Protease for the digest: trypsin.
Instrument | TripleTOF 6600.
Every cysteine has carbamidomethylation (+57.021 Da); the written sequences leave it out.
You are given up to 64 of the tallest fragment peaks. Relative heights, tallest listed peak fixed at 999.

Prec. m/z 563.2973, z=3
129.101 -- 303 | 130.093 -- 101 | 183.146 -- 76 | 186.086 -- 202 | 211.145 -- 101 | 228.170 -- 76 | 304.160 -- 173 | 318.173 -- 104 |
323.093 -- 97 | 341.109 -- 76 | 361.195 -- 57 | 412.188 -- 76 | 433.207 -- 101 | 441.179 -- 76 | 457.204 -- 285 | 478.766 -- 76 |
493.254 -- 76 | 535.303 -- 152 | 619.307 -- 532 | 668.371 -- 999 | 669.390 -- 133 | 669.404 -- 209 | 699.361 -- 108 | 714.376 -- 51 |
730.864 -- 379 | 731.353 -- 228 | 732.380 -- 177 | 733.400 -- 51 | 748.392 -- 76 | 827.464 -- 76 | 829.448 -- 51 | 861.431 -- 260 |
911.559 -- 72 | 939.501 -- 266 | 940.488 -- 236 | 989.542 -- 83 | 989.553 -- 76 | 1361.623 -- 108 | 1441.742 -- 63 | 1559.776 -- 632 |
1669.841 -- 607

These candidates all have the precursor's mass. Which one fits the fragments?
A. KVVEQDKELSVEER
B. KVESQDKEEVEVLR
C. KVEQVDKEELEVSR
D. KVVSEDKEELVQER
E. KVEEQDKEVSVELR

A

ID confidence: 99%
Matched peaks:
  211.145 b2-NH3+
  228.170 b2+
  304.160 y2+
  433.207 y3+
  478.766 b8++
  535.303 b9++
  619.307 y5+
  699.361 b6+
  714.376 y6-H2O+
  730.864 y12++
  731.353 y12++ M+1
  732.380 y6+
  748.392 b13-H2O++
  827.464 b7+
  861.431 y7+
  939.501 b8-NH3+
  989.542 y8+
  1361.623 y11+
  1559.776 y13+